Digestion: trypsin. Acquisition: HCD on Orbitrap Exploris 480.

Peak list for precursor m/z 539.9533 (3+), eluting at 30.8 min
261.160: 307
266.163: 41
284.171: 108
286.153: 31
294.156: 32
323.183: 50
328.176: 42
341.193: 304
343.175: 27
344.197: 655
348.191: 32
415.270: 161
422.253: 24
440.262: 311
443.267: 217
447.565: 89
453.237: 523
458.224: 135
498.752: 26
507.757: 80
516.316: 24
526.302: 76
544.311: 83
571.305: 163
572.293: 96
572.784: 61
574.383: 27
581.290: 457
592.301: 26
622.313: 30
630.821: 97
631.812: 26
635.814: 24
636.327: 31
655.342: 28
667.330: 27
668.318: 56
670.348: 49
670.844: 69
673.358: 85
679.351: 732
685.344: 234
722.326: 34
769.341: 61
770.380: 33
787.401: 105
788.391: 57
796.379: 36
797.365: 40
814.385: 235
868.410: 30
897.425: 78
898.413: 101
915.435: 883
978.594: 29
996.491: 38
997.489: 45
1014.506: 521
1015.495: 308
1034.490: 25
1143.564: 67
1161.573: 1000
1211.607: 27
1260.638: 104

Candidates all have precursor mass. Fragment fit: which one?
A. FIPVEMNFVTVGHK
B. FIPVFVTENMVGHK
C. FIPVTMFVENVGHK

The answer is B. Series b and y, matched ions: 9 for A, 18 for B and 9 for C.

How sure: very strong, 99%
Labelled peaks: b2 (261.16), y2-H2O (266.16), y2 (284.17), y5 2+ (286.15), int. VGH (294.16), y3-H2O (323.18), y3 (341.19), y6 2+ (343.18), int. PVF (344.20), int. FVT (348.19), y4-H2O (422.25), y4 (440.26), int. PVFV (443.27), y12 3+ (453.24), y8 2+ (458.22), y9-H2O 2+ (498.75), y9 2+ (507.76), int. PVFVT (544.31), y5 (571.31), y10-H2O 2+ (572.29), y10-NH3 2+ (572.78), y10 2+ (581.29), y11-NH3 2+ (622.31), y11 2+ (630.82), y6-NH3 (668.32), y12-H2O 2+ (670.35), y12-NH3 2+ (670.84), int. PVFVTE (673.36), y12 2+ (679.35), y6 (685.34), y7-H2O (796.38), y7-NH3 (797.37), y7 (814.39), y8-H2O (897.43), y8-NH3 (898.41), y8 (915.44), y9-H2O (996.49), y9-NH3 (997.49), y9 (1014.51), y10-H2O (1143.56), y10 (1161.57), y11 (1260.64)